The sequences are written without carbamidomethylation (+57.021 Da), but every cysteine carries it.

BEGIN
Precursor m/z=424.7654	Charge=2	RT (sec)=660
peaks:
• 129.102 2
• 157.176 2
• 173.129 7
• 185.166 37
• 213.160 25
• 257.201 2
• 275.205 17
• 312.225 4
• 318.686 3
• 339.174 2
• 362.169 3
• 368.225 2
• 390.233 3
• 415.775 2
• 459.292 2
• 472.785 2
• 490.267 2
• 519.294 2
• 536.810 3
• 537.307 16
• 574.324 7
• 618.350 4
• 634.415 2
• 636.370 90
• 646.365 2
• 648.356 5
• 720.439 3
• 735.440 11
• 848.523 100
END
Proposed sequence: LVVFDKK (99%)
PTMs: none; Intensity explained: 91%; Cleavages seen: 5 of 6; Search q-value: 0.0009; Precursor neutral mass: 847.516 Da
Peak annotations:
848.523	precursor
636.370	y5
185.166	a2
213.160	b2
275.205	y2
537.307	y4
735.440	y6
574.324	b5
618.350	y5-H2O
312.225	b3
318.686	y5^2+
362.169	int. VFD
390.233	y3
129.102	y1-H2O
368.225	y6^2+
459.292	b4
490.267	int. VFDK
519.294	y4-H2O

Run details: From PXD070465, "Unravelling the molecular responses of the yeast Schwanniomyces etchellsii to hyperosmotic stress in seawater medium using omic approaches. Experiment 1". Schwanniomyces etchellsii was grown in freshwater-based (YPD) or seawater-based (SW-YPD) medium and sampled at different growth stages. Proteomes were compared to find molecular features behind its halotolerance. The sample: organism: Schwanniomyces etchellsii; strain: CECT 11406; material: yeast cells. Proteins were digested with trypsin. Acquisition was done on TripleTOF 6600+.